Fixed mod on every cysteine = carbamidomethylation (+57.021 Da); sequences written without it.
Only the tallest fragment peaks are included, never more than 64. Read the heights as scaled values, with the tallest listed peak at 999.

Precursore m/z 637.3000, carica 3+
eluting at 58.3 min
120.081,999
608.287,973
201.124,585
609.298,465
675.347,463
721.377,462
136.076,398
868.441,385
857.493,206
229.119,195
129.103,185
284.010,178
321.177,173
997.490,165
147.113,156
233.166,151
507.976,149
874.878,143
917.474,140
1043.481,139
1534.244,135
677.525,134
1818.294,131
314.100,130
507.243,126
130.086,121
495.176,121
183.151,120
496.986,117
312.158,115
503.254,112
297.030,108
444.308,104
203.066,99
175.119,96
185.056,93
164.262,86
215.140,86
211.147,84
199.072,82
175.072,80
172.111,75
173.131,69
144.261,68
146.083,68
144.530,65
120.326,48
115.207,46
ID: DSEYIFSAEFITADSSK (prob. 99%)
PTMs: none
Monoisotopic mass: 1908.8629 Da
Precursor error: +8.0 ppm
Explained intensity: 50%
Backbone bonds with an ion: 9 of 16
Protein: mRNA cap guanine-N(7) methyltransferase (RNMT, O43148)
Location: 248-264
Order not fixed by the main ion series: D1-S2, E3-Y4, I5-A8, A13-D14
Labelled peaks:
147.113	y1
321.177	y3
507.243	y5
608.287	y6
721.377	y7
868.441	y8
997.490	y9
203.066	b2
495.176	b4
129.103	y1-H2O
130.086	y1-NH3
185.056	b2-H2O
314.100	b3-H2O
175.072	a2
215.140	internal-IT
120.081	imm F
136.076	imm Y

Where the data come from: Organism(s): Homo sapiens. Digestion enzyme: trypsin. Peptides were fragmented with HCD.